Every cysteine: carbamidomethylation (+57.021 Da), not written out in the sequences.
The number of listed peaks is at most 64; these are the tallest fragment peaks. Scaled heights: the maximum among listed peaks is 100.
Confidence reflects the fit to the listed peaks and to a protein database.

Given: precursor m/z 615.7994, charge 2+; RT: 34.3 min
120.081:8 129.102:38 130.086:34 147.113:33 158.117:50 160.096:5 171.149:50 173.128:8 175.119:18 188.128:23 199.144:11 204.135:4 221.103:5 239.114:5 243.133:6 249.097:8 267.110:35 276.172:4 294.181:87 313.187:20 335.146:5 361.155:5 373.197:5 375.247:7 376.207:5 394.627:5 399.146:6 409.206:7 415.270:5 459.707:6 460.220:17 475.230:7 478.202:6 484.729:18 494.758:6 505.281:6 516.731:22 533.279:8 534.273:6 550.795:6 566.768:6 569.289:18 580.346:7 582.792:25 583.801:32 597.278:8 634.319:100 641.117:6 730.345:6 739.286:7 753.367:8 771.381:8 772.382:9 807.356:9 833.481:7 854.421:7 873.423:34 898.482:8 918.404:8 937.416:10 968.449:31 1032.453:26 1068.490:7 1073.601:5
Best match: VVNM(ox)HPQDFK
Match confidence: 0.99
Intensity explained: 63% | From protein: Dimethyladenosine transferase 2, mitochondrial (TFB2M, Q9H5Q4) | Position in protein: 362-371 | Precursor neutral mass: 1229.584 Da | Order taken from the database: P6-Q7
Fragment ions: 120.081 is imm(F), 129.102 is y_1-H2O, 130.086 is y_1-NH3, 147.113 is y_1, 171.149 is a_2, 199.144 is b_2, 276.172 is y_2-H2O, 294.181 is y_2, 313.187 is b_3, 361.155 is VNM(ox) internal, 399.146 is NM(ox)H internal, 409.206 is y_3, 459.707 is y_7²⁺, 460.220 is b_4, 478.202 is HPQD internal, 484.729 is y_8-CH4SO²⁺, 516.731 is y_8²⁺, 533.279 is b_5-CH4SO, 569.289 is a_5, 583.801 is p-CH4SO²⁺, 597.278 is b_5, 634.319 is y_5, 753.367 is y_6-H2O, 771.381 is y_6, 873.423 is b_8-CH4SO, 918.404 is y_7, 937.416 is b_8, 1032.453 is y_8

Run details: This sample is of Homo sapiens origin. Sample conditions: run type: fraction series; strain: HEK293; material: cells; dose: 250 µg peptide; fraction: 06. For digestion, trypsin was used. Tandem mass spectra were obtained by HCD.